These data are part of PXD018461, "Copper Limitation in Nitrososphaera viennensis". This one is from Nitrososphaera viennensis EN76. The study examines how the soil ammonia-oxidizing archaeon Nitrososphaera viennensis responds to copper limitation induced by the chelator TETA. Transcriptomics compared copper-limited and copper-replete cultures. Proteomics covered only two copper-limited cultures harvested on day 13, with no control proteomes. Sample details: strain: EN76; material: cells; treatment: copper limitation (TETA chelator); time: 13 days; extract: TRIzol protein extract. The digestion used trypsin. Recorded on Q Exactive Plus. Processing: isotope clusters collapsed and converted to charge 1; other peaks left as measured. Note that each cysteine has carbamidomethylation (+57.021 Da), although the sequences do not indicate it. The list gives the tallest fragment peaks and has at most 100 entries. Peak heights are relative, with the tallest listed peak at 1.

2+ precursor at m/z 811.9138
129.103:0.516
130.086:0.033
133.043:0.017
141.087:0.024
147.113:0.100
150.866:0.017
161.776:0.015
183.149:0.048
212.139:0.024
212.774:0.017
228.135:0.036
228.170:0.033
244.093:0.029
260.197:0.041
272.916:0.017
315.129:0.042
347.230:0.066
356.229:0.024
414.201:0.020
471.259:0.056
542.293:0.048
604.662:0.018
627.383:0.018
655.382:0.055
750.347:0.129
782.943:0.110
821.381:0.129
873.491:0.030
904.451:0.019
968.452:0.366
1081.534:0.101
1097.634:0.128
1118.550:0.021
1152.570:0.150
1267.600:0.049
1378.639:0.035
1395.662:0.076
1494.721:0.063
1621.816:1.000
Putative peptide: KVQDAIFACQDSLK
Confidence: confident
Next best: none in contention
Mods: only the fixed ones | Elemental formula: C70H115N19O23S | Explained intensity: 61% | Bond coverage: 11 of 13 | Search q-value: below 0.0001 | Protein: Nickel pincer cofactor biosynthesis protein LarC (NVIE_013770, A0A060HR12) | Protein's organism: Nitrososphaera viennensis | Order not fixed by the main ion series: C9-D11
Identified fragments: 147.113 [y1] | 260.197 [y2] | 347.230 [y3] | 750.347 [y6] | 821.381 [y7] | 968.452 [y8] | 1081.534 [y9] | 1152.570 [y10] | 1267.600 [y11] | 1395.662 [y12] | 1494.721 [y13] | 228.170 [b2] | 356.229 [b3] | 471.259 [b4] | 542.293 [b5] | 655.382 [b6] | 873.491 [b8] | 129.103 [y1-H2O] | 130.086 [y1-NH3] | 1378.639 [y12-NH3] | 627.383 [a6] | 228.135 [int VQ] | 244.093 [int QD] | 315.129 [int QDA] | 414.201 [int VQDA] | 133.043 [C(cam) immonium]